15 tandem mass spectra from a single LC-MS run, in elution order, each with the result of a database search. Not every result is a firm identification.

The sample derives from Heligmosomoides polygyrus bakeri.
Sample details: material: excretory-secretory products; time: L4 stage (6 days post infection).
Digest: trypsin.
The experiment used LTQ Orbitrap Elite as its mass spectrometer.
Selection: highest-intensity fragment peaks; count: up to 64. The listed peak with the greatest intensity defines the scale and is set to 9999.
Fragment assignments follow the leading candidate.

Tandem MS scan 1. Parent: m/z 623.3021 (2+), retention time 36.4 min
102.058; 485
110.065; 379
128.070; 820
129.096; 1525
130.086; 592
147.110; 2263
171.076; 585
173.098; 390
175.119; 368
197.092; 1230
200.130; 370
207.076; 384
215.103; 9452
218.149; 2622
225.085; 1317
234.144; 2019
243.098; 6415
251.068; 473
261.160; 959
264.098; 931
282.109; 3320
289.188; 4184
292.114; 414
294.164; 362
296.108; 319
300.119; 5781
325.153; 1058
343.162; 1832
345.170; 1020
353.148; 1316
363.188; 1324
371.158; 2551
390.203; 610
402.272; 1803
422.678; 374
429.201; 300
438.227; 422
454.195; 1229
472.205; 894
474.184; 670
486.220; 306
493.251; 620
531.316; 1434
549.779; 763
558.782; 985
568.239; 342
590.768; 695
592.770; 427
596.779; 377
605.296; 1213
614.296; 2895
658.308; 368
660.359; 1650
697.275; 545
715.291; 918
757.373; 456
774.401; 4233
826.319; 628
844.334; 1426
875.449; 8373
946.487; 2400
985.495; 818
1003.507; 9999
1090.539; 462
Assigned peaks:
mz,ion
218.149,y(2)
289.188,y(3)
402.272,y(4)
531.316,y(5)
660.359,y(6)
774.401,y(7)
875.449,y(8)
438.227,y(8)(2+)
946.487,y(9)
1003.507,y(10)
1090.539,y(11)
243.098,b(2)
300.119,b(3)
371.158,b(4)
472.205,b(5)
715.291,b(7)
844.334,b(8)
130.086,y(1)-17
757.373,y(7)-17
985.495,y(10)-18
493.251,y(10)-18(2+)
225.085,b(2)-18
282.109,b(3)-18
353.148,b(4)-18
454.195,b(5)-18
568.239,b(6)-18
697.275,b(7)-18
826.319,b(8)-18
128.070,a(1)
215.103,a(2)
343.162,a(4)
614.296,precursor-18(2+)
474.184,internal-TNEE
486.220,internal-NEEI
First choice: (+26.02)-ESGATNEEIAAK, 85%; something unlisted, 15%

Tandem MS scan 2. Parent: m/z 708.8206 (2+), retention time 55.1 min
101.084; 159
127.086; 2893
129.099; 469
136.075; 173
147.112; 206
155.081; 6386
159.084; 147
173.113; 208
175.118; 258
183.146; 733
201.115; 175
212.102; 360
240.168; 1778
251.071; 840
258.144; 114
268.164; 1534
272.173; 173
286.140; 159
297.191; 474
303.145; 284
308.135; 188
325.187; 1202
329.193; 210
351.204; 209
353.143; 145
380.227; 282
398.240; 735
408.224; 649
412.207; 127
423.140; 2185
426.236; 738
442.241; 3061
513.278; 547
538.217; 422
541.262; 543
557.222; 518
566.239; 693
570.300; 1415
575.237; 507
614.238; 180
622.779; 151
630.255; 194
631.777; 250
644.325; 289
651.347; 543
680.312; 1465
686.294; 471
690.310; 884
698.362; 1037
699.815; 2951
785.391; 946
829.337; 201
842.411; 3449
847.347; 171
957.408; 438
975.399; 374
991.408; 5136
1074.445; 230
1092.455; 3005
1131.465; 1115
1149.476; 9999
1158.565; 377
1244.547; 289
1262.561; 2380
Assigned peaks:
mz,ion
175.118,y(1)
272.173,y(2)
329.193,y(3)
442.241,y(4)
513.278,y(5)
570.300,y(6)
698.362,y(7)
785.391,y(8)
842.411,y(9)
991.408,y(10)
1092.455,y(11)
1149.476,y(12)
1262.561,y(13)
680.312,y(14)(2+)
155.081,b(2)
268.164,b(3)
325.187,b(4)
426.236,b(5)
575.237,b(6)
847.347,b(9)
975.399,b(11)
1074.445,y(11)-18
538.217,y(11)-17(2+)
1131.465,y(12)-18
566.239,y(12)-18(2+)
1244.547,y(13)-18
622.779,y(13)-18(2+)
408.224,b(5)-18
557.222,b(6)-18
614.238,b(7)-18
829.337,b(9)-18
127.086,a(2)
240.168,a(3)
297.191,a(4)
398.240,a(5)
699.815,precursor-18(2+)
First choice: GPIGTC(+45.99)GSQGAP(+15.99)GPR, 90%

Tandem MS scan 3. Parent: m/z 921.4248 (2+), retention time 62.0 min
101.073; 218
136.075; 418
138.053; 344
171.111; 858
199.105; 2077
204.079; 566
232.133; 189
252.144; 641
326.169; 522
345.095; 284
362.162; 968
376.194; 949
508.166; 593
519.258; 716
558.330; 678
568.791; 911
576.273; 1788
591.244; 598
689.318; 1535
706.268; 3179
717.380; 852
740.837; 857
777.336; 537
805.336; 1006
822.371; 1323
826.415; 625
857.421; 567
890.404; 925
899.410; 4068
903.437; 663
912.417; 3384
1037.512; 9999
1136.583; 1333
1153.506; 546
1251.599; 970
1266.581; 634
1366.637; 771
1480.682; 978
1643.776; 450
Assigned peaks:
mz,ion
376.194,y(4)
576.273,y(6)
826.415,y(8)
1037.512,y(10)
519.258,y(10)(2+)
1136.583,y(11)
568.791,y(11)(2+)
1251.599,y(12)
1366.637,y(13)
1480.682,y(14)
740.837,y(14)(2+)
822.371,y(15)(2+)
199.105,b(2)
591.244,b(5)
706.268,b(6)
805.336,b(7)
1153.506,b(10)
1266.581,b(11)
171.111,a(2)
777.336,a(7)
912.417,precursor-18(2+)
508.166,internal-YNDD
136.075,immonium Y
First choice: (+26.02)-TAYNDDVPNHLAEGSGR, 70%; something unlisted, 30%

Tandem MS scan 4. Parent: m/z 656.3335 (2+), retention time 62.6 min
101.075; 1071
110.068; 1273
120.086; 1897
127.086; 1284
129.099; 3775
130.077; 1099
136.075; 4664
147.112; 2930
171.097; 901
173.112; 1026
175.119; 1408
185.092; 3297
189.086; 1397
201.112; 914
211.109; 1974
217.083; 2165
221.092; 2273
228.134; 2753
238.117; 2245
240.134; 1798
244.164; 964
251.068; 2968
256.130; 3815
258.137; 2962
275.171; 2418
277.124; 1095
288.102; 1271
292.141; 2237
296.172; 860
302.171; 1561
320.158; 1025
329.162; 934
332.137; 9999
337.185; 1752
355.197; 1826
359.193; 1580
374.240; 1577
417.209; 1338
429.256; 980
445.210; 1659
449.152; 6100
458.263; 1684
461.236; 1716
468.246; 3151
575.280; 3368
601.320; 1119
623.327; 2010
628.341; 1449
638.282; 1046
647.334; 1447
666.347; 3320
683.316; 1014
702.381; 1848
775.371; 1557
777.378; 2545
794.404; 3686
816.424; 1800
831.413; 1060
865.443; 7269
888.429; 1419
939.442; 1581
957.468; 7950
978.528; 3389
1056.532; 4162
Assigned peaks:
mz,ion
147.112,y(1)
275.171,y(2)
374.240,y(3)
666.347,y(5)
794.404,y(6)
957.468,y(7)
1056.532,y(8)
256.130,b(2)
355.197,b(3)
775.371,b(6)
777.378,y(6)-17
238.117,b(2)-18
337.185,b(3)-18
127.086,a(1)
228.134,a(2)
647.334,precursor-18(2+)
136.075,immonium Y
First choice: (+26.02)-QTVYQEYVQK, 85%; something unlisted, 15%

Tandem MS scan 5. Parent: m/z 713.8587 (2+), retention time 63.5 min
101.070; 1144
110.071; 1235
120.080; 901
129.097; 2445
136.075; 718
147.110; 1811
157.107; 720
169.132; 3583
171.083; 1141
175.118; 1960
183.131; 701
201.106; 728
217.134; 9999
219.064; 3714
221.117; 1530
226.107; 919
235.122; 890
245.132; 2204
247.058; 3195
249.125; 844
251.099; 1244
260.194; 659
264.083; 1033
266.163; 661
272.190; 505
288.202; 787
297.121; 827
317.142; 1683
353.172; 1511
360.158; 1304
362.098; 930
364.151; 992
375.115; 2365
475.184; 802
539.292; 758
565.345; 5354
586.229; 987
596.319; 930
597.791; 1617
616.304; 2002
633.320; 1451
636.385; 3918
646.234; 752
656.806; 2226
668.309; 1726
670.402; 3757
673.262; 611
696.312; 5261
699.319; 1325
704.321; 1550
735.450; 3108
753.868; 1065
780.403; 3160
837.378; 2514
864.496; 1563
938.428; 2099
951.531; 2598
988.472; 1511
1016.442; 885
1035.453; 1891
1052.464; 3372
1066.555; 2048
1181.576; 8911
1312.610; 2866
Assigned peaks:
mz,ion
147.110,y(1)
565.345,y(5)
636.385,y(6)
735.450,y(7)
864.496,y(8)
951.531,y(9)
1066.555,y(10)
1181.576,y(11)
1312.610,y(12)
656.806,y(12)(2+)
245.132,b(2)
360.158,b(3)
475.184,b(4)
673.262,b(6)-18
217.134,a(2)
362.098,internal-MDD
110.071,immonium H
First choice: IMDDSEVAPHLAK as its M+1 isotope, 99%

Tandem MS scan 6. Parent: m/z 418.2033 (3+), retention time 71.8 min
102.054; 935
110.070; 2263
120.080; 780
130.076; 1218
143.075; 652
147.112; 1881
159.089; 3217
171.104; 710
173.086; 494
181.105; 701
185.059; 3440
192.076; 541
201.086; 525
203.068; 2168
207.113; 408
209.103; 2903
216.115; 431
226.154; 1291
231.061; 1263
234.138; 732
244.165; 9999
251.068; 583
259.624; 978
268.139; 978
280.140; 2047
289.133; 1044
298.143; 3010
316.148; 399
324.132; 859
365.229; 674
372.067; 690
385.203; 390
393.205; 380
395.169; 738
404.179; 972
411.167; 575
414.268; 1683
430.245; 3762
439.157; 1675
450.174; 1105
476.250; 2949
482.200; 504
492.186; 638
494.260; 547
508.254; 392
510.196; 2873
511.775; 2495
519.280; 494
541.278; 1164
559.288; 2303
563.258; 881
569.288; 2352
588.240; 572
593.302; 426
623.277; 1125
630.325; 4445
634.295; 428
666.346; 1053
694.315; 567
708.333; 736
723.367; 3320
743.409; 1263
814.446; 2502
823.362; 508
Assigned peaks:
mz,ion
147.112,y(1)
244.165,y(2)
430.245,y(3)
559.288,y(4)
630.325,y(5)
743.409,y(6)
814.446,y(7)
511.775,y(9)(2+)
569.288,y(10)(2+)
231.061,b(2)
439.157,b(4)
510.196,b(5)
623.277,b(6)
694.315,b(7)
823.362,b(8)
226.154,y(2)-18
207.113,y(3)-17(2+)
541.278,y(4)-18
492.186,b(5)-18
203.068,a(2)
482.200,a(5)
201.086,internal-AE
209.103,internal-AH
280.140,internal-AHA
324.132,internal-DAH
395.169,internal-DAHA
102.054,immonium E
110.070,immonium H
159.089,immonium W
First choice: DDAHAIAEWPK, 99%

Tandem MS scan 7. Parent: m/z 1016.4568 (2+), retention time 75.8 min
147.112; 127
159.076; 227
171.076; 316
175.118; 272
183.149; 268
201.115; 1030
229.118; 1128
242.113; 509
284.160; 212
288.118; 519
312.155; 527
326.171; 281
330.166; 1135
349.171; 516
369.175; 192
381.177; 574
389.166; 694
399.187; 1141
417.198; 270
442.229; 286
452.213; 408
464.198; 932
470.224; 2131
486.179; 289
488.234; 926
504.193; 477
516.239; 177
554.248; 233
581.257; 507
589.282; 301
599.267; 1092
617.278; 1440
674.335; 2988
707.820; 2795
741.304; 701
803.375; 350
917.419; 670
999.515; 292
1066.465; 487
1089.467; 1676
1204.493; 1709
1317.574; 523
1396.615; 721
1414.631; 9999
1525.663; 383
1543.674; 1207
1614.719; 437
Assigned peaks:
mz,ion
147.112,y(1)
349.171,y(3)
464.198,y(4)
674.335,y(6)
803.375,y(7)
917.419,y(8)
1089.467,y(10)
1204.493,y(11)
1317.574,y(12)
1414.631,y(13)
707.820,y(13)(2+)
1543.674,y(14)
1614.719,y(15)
229.118,b(2)
330.166,b(3)
417.198,b(4)
488.234,b(5)
617.278,b(6)
1396.615,y(13)-18
1525.663,y(14)-18
312.155,b(3)-18
399.187,b(4)-18
470.224,b(5)-18
599.267,b(6)-18
589.282,a(6)
159.076,internal-SA
288.118,internal-SAE
326.171,internal-PID
389.166,internal-TSAE
First choice: DLTSAEPIDGDNEPIDSDK as its M+1 isotope, 99%

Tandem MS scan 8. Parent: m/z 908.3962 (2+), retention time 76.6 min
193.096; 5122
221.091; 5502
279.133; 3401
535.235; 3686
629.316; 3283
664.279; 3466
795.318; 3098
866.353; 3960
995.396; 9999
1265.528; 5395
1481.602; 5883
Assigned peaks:
mz,ion
535.235,y(5)
664.279,y(6)
795.318,y(7)
866.353,y(8)
995.396,y(9)
1265.528,y(12)
1481.602,y(14)
221.091,b(2)
193.096,a(2)
First choice: GYIDTGNVEAMEGSDEK as its M+1 isotope, 99%

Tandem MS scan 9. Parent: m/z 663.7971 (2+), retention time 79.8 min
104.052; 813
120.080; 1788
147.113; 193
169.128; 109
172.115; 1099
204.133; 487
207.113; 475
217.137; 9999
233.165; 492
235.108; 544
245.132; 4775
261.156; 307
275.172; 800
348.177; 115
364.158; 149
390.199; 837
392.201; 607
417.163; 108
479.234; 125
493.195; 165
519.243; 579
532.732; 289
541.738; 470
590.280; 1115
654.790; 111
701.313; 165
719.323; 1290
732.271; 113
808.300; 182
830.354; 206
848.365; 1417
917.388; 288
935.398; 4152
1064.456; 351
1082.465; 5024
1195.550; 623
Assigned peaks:
mz,ion
147.113,y(1)
204.133,y(2)
275.172,y(3)
390.199,y(4)
519.243,y(5)
590.280,y(6)
719.323,y(7)
848.365,y(8)
935.398,y(9)
1082.465,y(10)
541.738,y(10)(2+)
1195.550,y(11)
245.132,b(2)
392.201,b(3)
479.234,b(4)
701.313,y(7)-18
830.354,y(8)-18
917.388,y(9)-18
1064.456,y(10)-18
532.732,y(10)-18(2+)
217.137,a(2)
654.790,precursor-18(2+)
207.113,internal-FS-28
235.108,internal-FS
417.163,internal-SQ(+0.98)EA
493.195,internal-FSQ(+0.98)E
104.052,immonium M
120.080,immonium F
First choice: MLFSQ(+0.98)EAEDAGK, 99%

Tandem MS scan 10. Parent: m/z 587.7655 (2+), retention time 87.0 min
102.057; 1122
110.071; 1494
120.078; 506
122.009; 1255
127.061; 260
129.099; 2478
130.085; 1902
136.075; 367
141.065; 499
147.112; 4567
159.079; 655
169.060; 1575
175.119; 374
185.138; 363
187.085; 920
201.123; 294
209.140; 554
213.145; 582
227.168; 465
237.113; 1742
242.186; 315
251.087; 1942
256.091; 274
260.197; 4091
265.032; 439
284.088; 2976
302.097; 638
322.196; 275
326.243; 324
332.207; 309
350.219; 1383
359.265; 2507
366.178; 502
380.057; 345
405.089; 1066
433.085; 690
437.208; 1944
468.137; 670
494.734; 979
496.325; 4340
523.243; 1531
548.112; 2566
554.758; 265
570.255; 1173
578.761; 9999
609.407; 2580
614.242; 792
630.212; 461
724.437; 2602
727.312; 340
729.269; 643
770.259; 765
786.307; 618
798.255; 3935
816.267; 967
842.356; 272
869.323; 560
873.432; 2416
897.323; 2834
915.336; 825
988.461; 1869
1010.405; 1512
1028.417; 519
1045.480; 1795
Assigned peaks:
mz,ion
147.112,y(1)
260.197,y(2)
359.265,y(3)
496.325,y(4)
609.407,y(5)
724.437,y(6)
873.432,y(7)
988.461,y(8)
494.734,y(8)(2+)
1045.480,y(9)
523.243,y(9)(2+)
302.097,b(3)
816.267,b(7)
915.336,b(8)
1028.417,b(9)
130.085,y(1)-17
242.186,y(2)-18
169.060,b(2)-18
284.088,b(3)-18
433.085,b(4)-18
548.112,b(5)-18
798.255,b(7)-18
897.323,b(8)-18
1010.405,b(9)-18
159.079,a(2)
578.761,precursor-18(2+)
265.032,internal-DC(+45.99)
350.219,internal-IHV
366.178,internal-DIH
380.057,internal-DC(+45.99)D
110.071,immonium H
First choice: EGDC(+45.99)DIHVLK, 99%

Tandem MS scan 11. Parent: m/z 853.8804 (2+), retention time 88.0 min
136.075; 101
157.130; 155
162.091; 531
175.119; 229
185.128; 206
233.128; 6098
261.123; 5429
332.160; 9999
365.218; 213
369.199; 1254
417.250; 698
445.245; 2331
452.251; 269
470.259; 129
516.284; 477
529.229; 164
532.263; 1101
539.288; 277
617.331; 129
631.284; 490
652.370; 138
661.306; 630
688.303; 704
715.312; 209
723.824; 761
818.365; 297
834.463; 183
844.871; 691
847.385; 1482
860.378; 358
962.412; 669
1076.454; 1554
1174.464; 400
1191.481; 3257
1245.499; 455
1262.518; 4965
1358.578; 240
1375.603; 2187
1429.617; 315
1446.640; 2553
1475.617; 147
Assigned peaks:
mz,ion
175.119,y(1)
369.199,y(3)
532.263,y(4)
661.306,y(5)
847.385,y(6)
962.412,y(7)
1076.454,y(8)
1191.481,y(9)
1262.518,y(10)
1375.603,y(11)
688.303,y(11)(2+)
1446.640,y(12)
723.824,y(12)(2+)
261.123,b(2)
332.160,b(3)
445.245,b(4)
516.284,b(5)
860.378,b(8)
1475.617,b(12)
1174.464,y(9)-17
1245.499,y(10)-17
1358.578,y(11)-17
1429.617,y(12)-17
715.312,y(12)-17(2+)
233.128,a(2)
417.250,a(4)
844.871,precursor-18(2+)
185.128,internal-AL
136.075,immonium Y
First choice: (+26.02)-AYALADNDWEYHGR, 60%; something unlisted, 40%

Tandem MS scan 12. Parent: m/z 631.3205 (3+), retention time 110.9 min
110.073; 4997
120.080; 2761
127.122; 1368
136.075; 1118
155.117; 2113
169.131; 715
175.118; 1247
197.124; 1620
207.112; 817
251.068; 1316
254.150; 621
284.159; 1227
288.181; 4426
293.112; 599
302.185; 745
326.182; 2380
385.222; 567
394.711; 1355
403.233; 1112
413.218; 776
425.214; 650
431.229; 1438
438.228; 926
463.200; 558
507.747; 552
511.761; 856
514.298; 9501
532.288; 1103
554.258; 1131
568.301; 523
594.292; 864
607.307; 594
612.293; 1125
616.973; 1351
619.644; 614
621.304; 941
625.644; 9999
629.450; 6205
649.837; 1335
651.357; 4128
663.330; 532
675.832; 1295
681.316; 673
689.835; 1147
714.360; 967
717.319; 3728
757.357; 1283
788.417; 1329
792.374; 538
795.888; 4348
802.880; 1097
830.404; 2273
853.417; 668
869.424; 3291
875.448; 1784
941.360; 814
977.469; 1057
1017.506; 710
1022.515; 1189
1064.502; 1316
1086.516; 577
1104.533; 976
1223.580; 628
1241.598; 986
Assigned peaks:
mz,ion
175.118,y(1)
514.298,y(4)
651.357,y(5)
326.182,y(5)(2+)
788.417,y(6)
394.711,y(6)(2+)
875.448,y(7)
438.228,y(7)(2+)
1022.515,y(8)
511.761,y(8)(2+)
568.301,y(9)(2+)
649.837,y(10)(2+)
714.360,y(11)(2+)
795.888,y(12)(2+)
869.424,y(13)(2+)
155.117,b(1)
302.185,b(2)
594.292,b(4)
757.357,b(5)
1017.506,b(7)
1104.533,b(8)
1241.598,b(9)
621.304,b(9)(2+)
689.835,b(10)(2+)
802.880,b(12)(2+)
853.417,b(6)-17
1223.580,b(9)-18
612.293,b(9)-18(2+)
681.316,b(10)-17(2+)
127.122,a(1)
625.644,precursor-17(3+)
293.112,internal-YE
110.073,immonium H
120.080,immonium F
136.075,immonium Y
First choice: (+26.02)-KFYEYLFSHHPELR, 90%

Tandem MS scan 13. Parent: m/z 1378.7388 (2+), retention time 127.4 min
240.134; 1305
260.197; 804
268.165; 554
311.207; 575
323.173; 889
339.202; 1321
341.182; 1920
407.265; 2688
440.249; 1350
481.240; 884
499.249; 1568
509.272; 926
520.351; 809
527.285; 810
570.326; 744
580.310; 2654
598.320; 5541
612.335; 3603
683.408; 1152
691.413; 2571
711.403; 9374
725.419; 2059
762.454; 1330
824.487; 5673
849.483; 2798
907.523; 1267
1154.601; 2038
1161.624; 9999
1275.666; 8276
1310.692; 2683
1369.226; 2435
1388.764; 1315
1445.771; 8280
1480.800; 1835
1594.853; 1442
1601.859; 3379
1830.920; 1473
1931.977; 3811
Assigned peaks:
mz,ion
260.197,y(2)
407.265,y(3)
520.351,y(4)
691.413,y(6)
762.454,y(7)
849.483,y(8)
1161.624,y(11)
1275.666,y(12)
1388.764,y(13)
1445.771,y(14)
1601.859,y(16)
1830.920,y(18)
1931.977,y(19)
268.165,b(3)
339.202,b(4)
440.249,b(5)
527.285,b(6)
598.320,b(7)
711.403,b(8)
824.487,b(9)
1154.601,b(12)
1310.692,b(14)
1480.800,b(16)
1594.853,b(17)
509.272,b(6)-18
580.310,b(7)-18
907.523,b(10)-18
311.207,a(4)
570.326,a(7)
683.408,a(8)
1369.226,precursor-18(2+)
240.134,internal-PAA
341.182,internal-PAAT
499.249,internal-PAATSA
First choice: VPAATSAIITNDGVGINPSQSAGNIFLK as its M+1 isotope, 99%

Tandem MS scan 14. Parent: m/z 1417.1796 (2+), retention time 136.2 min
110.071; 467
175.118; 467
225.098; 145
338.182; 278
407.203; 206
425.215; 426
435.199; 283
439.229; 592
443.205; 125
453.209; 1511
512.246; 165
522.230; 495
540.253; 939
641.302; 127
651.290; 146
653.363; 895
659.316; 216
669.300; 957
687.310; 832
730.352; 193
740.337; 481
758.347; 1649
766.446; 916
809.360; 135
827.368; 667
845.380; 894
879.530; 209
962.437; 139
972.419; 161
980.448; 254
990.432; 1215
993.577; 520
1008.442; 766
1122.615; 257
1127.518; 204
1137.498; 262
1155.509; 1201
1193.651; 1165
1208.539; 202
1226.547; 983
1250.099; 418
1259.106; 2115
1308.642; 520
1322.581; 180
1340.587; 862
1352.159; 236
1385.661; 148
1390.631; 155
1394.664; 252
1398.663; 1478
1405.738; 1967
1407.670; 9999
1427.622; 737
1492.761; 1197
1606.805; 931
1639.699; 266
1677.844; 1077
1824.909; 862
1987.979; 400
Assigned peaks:
mz,ion
175.118,y(1)
338.182,y(2)
439.229,y(3)
653.363,y(5)
766.446,y(6)
879.530,y(7)
993.577,y(8)
1122.615,y(9)
1193.651,y(10)
1405.738,y(12)
1492.761,y(13)
1606.805,y(14)
1677.844,y(15)
1824.909,y(16)
1987.979,y(17)
1259.106,y(22)(2+)
1308.642,y(23)(2+)
1352.159,y(24)(2+)
453.209,b(4)
687.310,b(6)
758.347,b(7)
845.380,b(8)
1008.442,b(9)
1155.509,b(10)
1226.547,b(11)
1340.587,b(12)
1427.622,b(13)
1639.699,b(15)
1250.099,y(22)-18(2+)
435.199,b(4)-18
522.230,b(5)-18
669.300,b(6)-18
740.337,b(7)-18
827.368,b(8)-18
990.432,b(9)-18
1137.498,b(10)-18
1208.539,b(11)-18
1322.581,b(12)-18
425.215,a(4)
659.316,a(6)
730.352,a(7)
980.448,a(9)
1127.518,a(10)
1407.670,precursor-18(2+)
225.098,internal-HS
443.205,internal-HSFA
110.071,immonium H
First choice: ESVHSFASYFANSPDAENILLTTYR as its M+1 isotope, 99%

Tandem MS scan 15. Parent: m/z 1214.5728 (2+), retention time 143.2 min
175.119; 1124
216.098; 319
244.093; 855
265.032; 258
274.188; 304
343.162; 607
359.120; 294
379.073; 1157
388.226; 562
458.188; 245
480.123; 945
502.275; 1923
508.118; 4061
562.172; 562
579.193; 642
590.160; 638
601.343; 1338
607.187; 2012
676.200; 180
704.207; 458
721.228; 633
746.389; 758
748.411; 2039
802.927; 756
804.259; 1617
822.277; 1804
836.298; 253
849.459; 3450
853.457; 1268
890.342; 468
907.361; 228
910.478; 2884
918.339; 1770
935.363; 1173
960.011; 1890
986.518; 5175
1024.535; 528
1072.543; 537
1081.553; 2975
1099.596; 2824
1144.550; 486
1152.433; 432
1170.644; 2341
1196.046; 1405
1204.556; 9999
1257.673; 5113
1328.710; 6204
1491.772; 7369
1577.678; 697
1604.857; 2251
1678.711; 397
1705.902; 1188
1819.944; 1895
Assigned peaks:
mz,ion
175.119,y(1)
274.188,y(2)
502.275,y(4)
601.343,y(5)
748.411,y(6)
849.459,y(7)
986.518,y(8)
1099.596,y(9)
1170.644,y(10)
1257.673,y(11)
1328.710,y(12)
1491.772,y(13)
746.389,y(13)(2+)
1604.857,y(14)
802.927,y(14)(2+)
1705.902,y(15)
853.457,y(15)(2+)
1819.944,y(16)
910.478,y(16)(2+)
960.011,y(17)(2+)
1024.535,y(18)(2+)
1081.553,y(19)(2+)
265.032,b(2)
379.073,b(3)
508.118,b(4)
607.187,b(5)
721.228,b(6)
822.277,b(7)
935.363,b(8)
1577.678,b(14)
1678.711,b(15)
1072.543,y(19)-18(2+)
590.160,b(5)-17
704.207,b(6)-17
804.259,b(7)-18
918.339,b(8)-17
1152.433,b(10)-17
480.123,a(4)
579.193,a(5)
907.361,a(8)
1204.556,precursor-18(2+)
216.098,internal-NT
244.093,internal-NE
343.162,internal-NEV
359.120,internal-DNE
458.188,internal-DNEV
First choice: C(+45.99)DNEVNTLYASALHTFVNNVR as its M+2 isotope, 99%